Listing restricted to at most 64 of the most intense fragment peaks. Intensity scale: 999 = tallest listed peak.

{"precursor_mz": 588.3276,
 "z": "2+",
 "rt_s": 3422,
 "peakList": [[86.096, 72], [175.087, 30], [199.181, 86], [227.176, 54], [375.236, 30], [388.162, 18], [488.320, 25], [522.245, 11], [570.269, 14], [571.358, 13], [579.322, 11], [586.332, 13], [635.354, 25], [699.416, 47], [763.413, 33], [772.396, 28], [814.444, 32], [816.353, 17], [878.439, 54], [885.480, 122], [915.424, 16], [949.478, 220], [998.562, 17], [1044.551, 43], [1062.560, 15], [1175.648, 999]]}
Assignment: LLADQM[Oxidation]ISRI, probability 99%
PTMs: oxidation on M6 | Precursor error: +2.3 ppm | Intensity explained: 93% | Backbone bonds with an ion: 8 of 9 | Neutral mass: 1174.641 Da | Residues whose order the peaks leave open: S8-R9
Explained peaks:
| m/z | ion |
|---|---|
| 86.096 | immonium L/I |
| 199.181 | a2 |
| 227.176 | b2 |
| 375.236 | y3 |
| 488.320 | y4 |
| 571.358 | y5-CH4SO |
| 579.322 | prec-H2O^2 |
| 635.354 | y5 |
| 699.416 | y6-CH4SO |
| 763.413 | y6 |
| 814.444 | y7-CH4SO |
| 878.439 | y7 |
| 885.480 | y8-CH4SO |
| 949.478 | y8 |
| 998.562 | y9-CH4SO |
| 1044.551 | b9 |
| 1062.560 | y9 |
| 1175.648 | prec |

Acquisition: In terms of species, the sample is from Homo sapiens. Conditions of this sample: run type: fraction series; strain: SK-N-MC expressing HLA-A*02:01; material: cells; health: Ewing sarcoma; treatment: untreated; extract: HLA class I peptides (bb7.2 immunoprecipitation); fraction: 8. No protease step here; the peptides were measured undigested. Spectrometer: Orbitrap Fusion.